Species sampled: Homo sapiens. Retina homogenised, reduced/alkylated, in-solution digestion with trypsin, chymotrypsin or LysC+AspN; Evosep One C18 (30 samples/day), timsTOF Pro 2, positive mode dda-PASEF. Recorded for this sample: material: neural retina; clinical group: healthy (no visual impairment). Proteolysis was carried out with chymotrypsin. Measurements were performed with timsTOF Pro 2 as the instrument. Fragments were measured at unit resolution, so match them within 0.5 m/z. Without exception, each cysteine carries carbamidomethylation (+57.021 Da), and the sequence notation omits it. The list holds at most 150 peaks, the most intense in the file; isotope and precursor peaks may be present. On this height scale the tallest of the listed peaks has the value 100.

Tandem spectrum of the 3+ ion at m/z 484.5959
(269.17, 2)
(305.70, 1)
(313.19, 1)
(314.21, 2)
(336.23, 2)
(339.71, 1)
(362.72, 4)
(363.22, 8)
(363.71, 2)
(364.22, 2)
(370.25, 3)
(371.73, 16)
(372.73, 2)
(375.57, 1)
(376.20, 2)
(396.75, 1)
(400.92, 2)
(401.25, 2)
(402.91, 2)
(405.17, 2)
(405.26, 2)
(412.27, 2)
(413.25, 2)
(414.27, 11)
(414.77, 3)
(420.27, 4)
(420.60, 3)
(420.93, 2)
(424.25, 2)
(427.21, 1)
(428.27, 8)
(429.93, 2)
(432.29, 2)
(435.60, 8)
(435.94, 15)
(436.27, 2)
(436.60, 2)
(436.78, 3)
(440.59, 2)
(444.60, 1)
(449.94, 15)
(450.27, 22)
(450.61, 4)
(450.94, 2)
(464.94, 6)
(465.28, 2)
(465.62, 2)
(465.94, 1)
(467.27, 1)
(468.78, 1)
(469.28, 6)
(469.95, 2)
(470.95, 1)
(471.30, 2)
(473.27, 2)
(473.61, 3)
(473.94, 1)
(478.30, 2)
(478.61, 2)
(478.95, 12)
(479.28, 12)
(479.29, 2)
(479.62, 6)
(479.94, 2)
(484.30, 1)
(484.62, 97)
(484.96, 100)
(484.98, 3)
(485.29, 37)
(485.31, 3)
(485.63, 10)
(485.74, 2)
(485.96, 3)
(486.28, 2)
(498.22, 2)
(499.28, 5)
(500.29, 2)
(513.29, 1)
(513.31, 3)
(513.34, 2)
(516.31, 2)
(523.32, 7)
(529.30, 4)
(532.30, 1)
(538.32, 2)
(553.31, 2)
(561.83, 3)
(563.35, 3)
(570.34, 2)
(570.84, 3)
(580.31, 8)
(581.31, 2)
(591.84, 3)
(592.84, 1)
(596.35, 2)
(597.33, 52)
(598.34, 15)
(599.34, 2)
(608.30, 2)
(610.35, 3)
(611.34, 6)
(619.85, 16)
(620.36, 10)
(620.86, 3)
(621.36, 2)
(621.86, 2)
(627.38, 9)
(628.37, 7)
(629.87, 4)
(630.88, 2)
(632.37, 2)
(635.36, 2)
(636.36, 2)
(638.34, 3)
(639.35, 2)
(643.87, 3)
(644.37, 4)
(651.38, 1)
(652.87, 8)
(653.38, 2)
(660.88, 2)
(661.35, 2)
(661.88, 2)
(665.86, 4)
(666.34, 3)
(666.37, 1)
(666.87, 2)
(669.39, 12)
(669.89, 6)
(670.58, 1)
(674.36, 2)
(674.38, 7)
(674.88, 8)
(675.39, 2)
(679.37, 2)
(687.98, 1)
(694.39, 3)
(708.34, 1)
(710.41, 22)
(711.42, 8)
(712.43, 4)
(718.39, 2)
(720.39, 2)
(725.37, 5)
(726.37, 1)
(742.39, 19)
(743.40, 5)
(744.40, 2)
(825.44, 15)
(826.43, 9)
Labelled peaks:
313.19 y2
370.25 b3
371.73 b6++
428.27 b7++
469.28 y3
478.95 prec-H2O+++
499.28 b4
500.29 b4 isotope
580.31 y4-NH3
581.31 y4-NH3 isotope
597.33 y4
598.34 y4 isotope
619.85 y9++
627.38 b5
669.39 y10++
710.41 y5
711.42 y5 isotope
742.39 b6
743.40 b6 isotope
825.44 y6
826.43 y6 isotope
Putative peptide: NVREKDIQRFF
Est. probability: 99%
PTMs: none
Theoretical neutral mass: 1450.7681 Da
Matched intensity: 28%
Backbone bonds with an ion: 9 of 10
Protein: Serine/arginine-rich splicing factor 6 (SRSF6, Q13247)
Residues: 12-22
Taxon: Homo sapiens